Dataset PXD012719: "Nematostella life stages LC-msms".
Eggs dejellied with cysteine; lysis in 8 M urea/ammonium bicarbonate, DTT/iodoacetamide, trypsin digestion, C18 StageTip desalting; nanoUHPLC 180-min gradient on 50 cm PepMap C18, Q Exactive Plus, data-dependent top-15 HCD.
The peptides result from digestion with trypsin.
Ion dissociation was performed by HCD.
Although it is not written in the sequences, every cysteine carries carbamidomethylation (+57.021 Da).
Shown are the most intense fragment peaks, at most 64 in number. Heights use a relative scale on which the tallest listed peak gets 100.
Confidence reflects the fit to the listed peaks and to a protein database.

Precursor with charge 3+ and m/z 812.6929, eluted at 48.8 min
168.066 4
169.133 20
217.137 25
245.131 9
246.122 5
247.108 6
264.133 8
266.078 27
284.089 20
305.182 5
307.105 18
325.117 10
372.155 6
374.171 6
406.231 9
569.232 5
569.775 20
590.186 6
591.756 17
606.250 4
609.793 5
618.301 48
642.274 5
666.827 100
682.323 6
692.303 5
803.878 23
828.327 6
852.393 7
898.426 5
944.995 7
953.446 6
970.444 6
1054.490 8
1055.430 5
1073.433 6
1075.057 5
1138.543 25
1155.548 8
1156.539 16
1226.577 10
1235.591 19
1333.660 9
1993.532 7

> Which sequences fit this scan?
#1 LMEMHGEASSHATTTTTDETGTK (almost certain)

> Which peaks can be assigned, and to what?
305.182	y3
406.231	y4
852.393	y8
953.446	y9
1054.490	y10
1155.548	y11
1226.577	y12
682.323	y13^2
245.131	b2
374.171	b3
642.274	b5
828.327	b7
1073.433	b10
1055.430	b10-H2O
217.137	a2

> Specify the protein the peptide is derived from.
Small ribosomal subunit protein eS1 (v1g242621, A7S3J7), residues 227 to 249.

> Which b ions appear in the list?
b2, b3, b5, b7 and b10.

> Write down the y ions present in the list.
y3, y4, y8, y9, y10, y11, y12 and y13.